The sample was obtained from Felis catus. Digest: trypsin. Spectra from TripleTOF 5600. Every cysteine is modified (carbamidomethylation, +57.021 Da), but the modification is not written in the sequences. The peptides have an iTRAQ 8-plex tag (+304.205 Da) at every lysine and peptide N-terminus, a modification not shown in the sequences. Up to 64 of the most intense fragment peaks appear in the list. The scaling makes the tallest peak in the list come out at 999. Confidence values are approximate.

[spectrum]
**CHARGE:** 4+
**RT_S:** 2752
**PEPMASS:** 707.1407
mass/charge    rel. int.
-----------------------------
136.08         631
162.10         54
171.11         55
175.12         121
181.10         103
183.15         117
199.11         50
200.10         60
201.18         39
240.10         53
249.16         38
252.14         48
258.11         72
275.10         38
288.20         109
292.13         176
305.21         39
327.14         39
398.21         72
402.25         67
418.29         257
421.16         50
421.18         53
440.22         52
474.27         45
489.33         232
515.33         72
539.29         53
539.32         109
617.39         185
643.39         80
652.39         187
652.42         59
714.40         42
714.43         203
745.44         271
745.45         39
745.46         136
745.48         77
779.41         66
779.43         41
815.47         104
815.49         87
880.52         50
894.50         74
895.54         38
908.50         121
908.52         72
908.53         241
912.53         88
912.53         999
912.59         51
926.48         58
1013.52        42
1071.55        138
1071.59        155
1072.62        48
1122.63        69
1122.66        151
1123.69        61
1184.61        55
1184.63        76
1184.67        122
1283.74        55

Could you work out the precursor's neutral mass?
2824.534 Da; that is (m/z − 1.00728) times 4.

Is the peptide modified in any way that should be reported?
No modification to report.

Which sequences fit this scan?
LAQQYYLVYQEPIPTAQLVQR
Probability correct: 99%

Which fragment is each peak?
136.08 -> imm Y, 175.12 -> y1, 305.21 -> intact tag, 402.25 -> y3, 418.29 -> b1, 440.22 -> YYL internal, 489.33 -> b2, 515.33 -> y4, 617.39 -> b3, 643.39 -> y5, 714.43 -> y6, 745.45 -> b4, 815.47 -> y7, 880.52 -> a5, 894.50 -> y8-H2O, 908.52 -> b5, 912.53 -> y8, 1071.59 -> b6, 1122.66 -> y10, 1184.67 -> b7, 1283.74 -> b8

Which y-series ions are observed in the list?
y1, y3, y4, y5, y6, y7, y8 and y10.